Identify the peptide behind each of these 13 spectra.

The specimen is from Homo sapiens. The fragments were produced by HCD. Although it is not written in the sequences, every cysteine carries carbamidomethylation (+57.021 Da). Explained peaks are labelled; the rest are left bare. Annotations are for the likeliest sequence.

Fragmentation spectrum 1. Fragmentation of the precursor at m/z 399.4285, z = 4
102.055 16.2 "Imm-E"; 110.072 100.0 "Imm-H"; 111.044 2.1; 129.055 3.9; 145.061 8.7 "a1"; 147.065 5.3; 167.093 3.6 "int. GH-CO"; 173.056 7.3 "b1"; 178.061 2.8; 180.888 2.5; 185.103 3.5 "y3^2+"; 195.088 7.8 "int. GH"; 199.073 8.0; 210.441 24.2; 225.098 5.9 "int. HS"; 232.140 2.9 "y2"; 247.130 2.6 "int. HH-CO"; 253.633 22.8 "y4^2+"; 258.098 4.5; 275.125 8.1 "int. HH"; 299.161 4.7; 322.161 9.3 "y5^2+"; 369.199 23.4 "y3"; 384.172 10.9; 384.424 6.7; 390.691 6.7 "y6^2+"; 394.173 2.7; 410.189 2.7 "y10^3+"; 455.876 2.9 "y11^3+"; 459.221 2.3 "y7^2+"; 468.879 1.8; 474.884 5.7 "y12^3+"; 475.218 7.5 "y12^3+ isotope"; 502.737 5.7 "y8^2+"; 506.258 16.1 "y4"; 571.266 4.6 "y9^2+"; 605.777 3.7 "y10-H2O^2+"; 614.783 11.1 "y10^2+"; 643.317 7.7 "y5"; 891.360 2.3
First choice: [+43.0058]-EGHSHSHHHHHRG (99%)
Calculated mass: 1593.6795 Da | Protein: Pre-B-cell leukemia transcription factor-interacting protein 1 (PBXIP1, Q96AQ6) | Location: 719-731 | Species: Homo sapiens

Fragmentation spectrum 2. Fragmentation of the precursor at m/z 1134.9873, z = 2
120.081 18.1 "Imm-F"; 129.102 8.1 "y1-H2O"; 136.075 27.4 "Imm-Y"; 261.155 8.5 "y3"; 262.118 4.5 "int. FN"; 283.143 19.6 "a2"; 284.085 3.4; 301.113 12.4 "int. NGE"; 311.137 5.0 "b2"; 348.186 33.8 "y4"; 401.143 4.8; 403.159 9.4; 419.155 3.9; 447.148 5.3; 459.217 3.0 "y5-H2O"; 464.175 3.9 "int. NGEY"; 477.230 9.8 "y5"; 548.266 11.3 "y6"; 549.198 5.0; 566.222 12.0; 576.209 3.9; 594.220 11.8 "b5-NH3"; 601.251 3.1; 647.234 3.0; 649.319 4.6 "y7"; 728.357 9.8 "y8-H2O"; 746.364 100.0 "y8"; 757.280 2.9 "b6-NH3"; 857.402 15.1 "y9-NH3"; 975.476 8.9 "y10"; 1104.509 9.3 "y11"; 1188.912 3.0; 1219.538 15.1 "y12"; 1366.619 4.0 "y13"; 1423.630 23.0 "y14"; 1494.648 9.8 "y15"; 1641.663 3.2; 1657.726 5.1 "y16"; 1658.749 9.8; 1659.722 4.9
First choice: YFNGEYAGFDETQPTAESGGK selected as M+1 (90%)
Calculated mass: 2266.9655 Da | Protein: Phosphoserine phosphatase (PSPH, P78330) | Location: 138-158 | Species: Homo sapiens

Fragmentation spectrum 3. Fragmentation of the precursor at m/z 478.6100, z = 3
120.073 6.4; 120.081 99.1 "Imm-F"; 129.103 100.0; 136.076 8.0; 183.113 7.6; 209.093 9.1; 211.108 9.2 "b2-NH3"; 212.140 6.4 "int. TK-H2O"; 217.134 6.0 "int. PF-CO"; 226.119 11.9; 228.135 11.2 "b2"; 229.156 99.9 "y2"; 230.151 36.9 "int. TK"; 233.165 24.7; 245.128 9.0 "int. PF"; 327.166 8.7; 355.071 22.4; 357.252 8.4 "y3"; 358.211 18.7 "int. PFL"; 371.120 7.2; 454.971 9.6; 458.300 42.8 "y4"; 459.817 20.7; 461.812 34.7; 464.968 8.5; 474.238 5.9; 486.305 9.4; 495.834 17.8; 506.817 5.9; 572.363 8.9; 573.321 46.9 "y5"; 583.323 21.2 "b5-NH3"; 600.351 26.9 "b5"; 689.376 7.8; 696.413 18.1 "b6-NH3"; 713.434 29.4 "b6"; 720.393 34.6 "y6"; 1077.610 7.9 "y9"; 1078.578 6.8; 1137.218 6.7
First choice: LNKPFLFDTKPL selected as M+1 (90%)
Calculated mass: 1431.8126 Da | Protein: Calnexin (CANX, P27824) | Location: 135-146 | Species: Homo sapiens

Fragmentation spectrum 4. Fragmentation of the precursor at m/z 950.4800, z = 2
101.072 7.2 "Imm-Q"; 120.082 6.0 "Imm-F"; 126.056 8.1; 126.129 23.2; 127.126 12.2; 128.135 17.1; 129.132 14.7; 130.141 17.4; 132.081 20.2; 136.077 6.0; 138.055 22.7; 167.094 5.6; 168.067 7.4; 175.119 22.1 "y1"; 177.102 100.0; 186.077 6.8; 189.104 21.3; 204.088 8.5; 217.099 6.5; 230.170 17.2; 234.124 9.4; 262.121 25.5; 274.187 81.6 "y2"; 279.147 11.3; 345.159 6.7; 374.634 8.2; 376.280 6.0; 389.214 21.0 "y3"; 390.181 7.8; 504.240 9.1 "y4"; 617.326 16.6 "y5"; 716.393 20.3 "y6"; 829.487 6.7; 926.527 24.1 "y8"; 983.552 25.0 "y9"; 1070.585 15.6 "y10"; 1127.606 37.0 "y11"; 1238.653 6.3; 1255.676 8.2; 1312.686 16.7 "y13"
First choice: [+42.0106]-GNARFGQGSGPIVLDDVR (90%)
Calculated mass: 1898.9599 Da | Protein: Scavenger receptor cysteine-rich domain-containing protein DMBT1 (DMBT1, Q9UGM3) | Species: Homo sapiens

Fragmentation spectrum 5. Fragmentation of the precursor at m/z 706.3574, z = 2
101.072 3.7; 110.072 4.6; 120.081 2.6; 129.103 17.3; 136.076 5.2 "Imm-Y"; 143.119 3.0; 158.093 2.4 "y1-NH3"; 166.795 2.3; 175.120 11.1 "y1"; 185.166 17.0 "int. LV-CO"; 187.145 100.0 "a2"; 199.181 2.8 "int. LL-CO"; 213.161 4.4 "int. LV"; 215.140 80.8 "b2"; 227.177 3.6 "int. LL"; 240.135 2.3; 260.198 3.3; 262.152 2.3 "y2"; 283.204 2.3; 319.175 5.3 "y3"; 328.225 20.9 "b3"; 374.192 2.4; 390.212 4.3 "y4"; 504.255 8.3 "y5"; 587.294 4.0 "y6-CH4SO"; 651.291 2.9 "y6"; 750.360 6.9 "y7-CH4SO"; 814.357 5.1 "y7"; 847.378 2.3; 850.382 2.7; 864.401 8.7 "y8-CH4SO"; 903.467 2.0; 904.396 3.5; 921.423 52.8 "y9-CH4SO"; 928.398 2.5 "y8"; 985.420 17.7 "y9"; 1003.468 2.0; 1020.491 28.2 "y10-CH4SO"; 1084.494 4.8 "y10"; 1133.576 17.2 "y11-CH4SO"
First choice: TLLVGNYM[+15.9949]NAGSR (99%)
Calculated mass: 1410.6925 Da | Protein: Protein diaphanous homolog 1 (DIAPH1, O60610) | Location: 980-992 | Species: Homo sapiens

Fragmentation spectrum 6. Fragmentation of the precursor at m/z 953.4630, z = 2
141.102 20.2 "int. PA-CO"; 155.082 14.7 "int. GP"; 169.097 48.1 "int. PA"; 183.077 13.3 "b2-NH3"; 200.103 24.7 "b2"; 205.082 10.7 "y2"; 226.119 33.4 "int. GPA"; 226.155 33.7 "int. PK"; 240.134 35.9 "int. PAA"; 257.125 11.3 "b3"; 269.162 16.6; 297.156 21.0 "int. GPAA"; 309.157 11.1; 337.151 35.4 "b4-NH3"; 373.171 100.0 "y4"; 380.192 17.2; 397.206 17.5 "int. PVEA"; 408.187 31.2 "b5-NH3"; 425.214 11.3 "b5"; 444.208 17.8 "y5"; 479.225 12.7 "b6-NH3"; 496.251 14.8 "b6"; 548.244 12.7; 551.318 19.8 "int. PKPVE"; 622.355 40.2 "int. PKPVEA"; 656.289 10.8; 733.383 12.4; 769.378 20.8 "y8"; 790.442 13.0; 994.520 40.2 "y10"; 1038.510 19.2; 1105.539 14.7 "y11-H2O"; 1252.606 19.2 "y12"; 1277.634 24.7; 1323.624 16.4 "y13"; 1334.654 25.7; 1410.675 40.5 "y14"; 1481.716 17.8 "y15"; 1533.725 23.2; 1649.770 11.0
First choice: AQGPAASAEEPKPVEAPAAN[+0.9840] (99%)
Calculated mass: 1904.9116 Da | Protein: Brain acid soluble protein 1 (BASP1, P80723) | Location: 199-218 | Species: Homo sapiens

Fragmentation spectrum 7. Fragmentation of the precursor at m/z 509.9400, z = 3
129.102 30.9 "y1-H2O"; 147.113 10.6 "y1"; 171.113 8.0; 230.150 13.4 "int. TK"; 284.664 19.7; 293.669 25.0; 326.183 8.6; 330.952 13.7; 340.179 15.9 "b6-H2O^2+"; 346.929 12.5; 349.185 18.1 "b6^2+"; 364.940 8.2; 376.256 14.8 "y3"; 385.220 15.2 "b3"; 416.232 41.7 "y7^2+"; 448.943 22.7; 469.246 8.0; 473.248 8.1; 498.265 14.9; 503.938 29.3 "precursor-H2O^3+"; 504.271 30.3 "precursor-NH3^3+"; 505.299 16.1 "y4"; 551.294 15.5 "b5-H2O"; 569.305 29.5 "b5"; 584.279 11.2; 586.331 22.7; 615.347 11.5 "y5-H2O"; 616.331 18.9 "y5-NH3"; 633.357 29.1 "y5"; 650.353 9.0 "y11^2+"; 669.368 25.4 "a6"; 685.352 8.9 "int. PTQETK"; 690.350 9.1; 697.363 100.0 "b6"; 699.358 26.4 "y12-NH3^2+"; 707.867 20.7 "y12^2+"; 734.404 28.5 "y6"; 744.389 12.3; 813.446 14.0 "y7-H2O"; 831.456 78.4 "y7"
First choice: LDRPSQPTQETKK (90%)
Calculated mass: 1526.8053 Da | Protein: Thioredoxin-interacting protein (TXNIP, Q9H3M7) | Location: 129-141 | Species: Homo sapiens

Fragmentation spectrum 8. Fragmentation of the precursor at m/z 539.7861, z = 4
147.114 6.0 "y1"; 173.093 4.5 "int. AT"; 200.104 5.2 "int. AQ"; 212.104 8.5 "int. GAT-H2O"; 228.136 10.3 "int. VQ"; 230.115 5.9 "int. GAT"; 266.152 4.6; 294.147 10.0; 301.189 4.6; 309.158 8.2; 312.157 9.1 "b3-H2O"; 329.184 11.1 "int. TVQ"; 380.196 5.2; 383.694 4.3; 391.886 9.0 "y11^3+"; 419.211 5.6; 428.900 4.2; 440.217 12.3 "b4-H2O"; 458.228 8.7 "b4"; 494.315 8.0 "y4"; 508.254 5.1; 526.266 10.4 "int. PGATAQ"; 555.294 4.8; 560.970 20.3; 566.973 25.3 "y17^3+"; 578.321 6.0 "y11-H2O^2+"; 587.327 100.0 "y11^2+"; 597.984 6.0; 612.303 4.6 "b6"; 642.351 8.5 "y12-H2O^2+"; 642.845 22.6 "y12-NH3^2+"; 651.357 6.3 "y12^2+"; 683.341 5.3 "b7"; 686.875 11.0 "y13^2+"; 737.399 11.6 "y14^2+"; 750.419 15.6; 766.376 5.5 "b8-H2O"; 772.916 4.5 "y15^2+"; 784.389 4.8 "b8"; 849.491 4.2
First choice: ETVQPGATAQPASSHSLPHIK (90%)
Calculated mass: 2155.1022 Da | Protein: SHC-transforming protein 4 (SHC4, Q6S5L8) | Location: 498-518 | Species: Homo sapiens

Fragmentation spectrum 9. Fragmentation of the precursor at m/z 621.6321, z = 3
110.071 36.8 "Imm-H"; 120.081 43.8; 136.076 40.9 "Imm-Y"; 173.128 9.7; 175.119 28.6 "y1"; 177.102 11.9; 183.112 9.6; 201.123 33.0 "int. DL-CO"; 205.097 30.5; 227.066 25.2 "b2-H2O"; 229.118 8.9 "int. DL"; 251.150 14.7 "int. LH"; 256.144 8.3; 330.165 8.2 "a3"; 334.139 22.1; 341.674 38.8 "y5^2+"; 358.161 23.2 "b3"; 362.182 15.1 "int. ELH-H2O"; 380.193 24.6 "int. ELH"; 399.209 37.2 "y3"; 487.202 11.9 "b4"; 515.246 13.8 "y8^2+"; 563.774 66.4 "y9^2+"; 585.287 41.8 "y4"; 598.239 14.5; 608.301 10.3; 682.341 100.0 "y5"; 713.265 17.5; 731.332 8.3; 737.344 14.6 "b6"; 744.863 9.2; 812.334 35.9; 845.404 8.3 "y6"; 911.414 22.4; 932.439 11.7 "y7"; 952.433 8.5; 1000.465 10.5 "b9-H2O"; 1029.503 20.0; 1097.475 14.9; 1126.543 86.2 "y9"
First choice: [+42.0106]-SDLELHPPSYPWSHR (99%)
Calculated mass: 1861.8747 Da | Protein: Cytochrome c1, heme protein, mitochondrial (CYC1, P08574) | Location: 85-99 | Species: Homo sapiens

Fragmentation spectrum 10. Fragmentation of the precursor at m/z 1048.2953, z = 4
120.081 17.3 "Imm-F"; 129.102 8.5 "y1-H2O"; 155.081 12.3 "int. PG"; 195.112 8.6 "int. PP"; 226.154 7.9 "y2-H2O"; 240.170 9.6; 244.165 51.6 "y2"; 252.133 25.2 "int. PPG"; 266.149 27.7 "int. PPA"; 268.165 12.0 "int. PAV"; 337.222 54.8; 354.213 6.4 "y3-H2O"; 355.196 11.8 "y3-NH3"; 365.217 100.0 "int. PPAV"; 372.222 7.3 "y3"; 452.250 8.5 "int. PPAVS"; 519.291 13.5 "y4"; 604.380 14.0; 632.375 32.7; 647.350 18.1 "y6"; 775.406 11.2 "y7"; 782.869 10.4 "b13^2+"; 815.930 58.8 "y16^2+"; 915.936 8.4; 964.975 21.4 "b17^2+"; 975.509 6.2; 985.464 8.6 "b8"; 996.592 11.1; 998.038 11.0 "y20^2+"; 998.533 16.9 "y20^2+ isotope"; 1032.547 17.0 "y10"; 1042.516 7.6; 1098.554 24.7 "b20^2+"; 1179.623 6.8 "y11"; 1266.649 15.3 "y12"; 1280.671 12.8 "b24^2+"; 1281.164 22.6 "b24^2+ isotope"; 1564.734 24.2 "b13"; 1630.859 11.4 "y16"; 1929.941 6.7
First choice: MEGLFRHNPYTAFPPAVPGLPPGLPPAVSFGSLQGAFQPK (90%)
Calculated mass: 4189.1612 Da | Protein: Probable fibrosin-1 (FBRS, Q9HAH7) | Location: 9-48 | Species: Homo sapiens

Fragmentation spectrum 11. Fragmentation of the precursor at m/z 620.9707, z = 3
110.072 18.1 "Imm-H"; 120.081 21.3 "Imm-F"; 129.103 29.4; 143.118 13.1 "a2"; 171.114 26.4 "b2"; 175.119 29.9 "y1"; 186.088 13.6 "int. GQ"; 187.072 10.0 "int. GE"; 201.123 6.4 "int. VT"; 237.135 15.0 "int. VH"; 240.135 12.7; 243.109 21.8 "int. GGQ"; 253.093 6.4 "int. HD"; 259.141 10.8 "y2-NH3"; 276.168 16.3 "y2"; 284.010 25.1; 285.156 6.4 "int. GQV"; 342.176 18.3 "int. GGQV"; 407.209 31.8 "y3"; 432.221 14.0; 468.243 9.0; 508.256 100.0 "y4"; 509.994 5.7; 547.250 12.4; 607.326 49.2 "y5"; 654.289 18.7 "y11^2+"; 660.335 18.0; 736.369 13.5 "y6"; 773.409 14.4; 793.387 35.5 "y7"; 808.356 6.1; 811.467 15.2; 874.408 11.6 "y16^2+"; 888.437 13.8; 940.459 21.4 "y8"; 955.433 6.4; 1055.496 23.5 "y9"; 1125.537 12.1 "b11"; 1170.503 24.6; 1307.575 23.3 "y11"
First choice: LGGQVVHDDFGEVTMTR (99%)
Calculated mass: 1859.8836 Da | Protein: Putative HERC2-like protein 3 (HERC2P3, Q9BVR0) | Location: 932-948 | Species: Homo sapiens

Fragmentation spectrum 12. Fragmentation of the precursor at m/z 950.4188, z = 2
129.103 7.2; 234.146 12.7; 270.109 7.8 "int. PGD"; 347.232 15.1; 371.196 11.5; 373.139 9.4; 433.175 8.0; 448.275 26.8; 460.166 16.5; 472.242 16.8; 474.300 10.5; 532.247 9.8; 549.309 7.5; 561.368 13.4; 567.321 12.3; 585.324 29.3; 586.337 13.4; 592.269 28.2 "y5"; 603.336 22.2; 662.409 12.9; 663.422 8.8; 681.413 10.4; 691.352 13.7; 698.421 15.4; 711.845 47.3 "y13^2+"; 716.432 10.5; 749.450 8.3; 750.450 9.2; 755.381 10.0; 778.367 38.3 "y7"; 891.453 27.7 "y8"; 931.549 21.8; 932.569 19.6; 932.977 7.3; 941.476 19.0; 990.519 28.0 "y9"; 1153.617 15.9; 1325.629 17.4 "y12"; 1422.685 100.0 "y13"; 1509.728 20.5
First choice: [+42.0106]-SSTCPGDYVLSVSENSR (90%)
Calculated mass: 1898.8316 Da | Protein: Crk-like protein (CRKL, P46109) | Location: 41-57 | Species: Homo sapiens

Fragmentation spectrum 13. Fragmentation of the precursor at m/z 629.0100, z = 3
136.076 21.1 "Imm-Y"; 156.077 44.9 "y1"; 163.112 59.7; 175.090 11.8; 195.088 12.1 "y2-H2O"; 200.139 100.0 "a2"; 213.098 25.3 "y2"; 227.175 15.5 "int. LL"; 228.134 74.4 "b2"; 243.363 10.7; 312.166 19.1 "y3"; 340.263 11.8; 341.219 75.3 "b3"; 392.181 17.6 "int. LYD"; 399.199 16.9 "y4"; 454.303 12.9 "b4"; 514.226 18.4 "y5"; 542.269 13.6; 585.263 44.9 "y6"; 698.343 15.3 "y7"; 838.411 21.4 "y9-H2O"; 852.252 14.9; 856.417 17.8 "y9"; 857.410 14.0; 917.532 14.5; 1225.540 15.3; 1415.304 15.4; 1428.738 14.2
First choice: NLLILYDAIGTLADSVGH (99%)
Calculated mass: 1883.9993 Da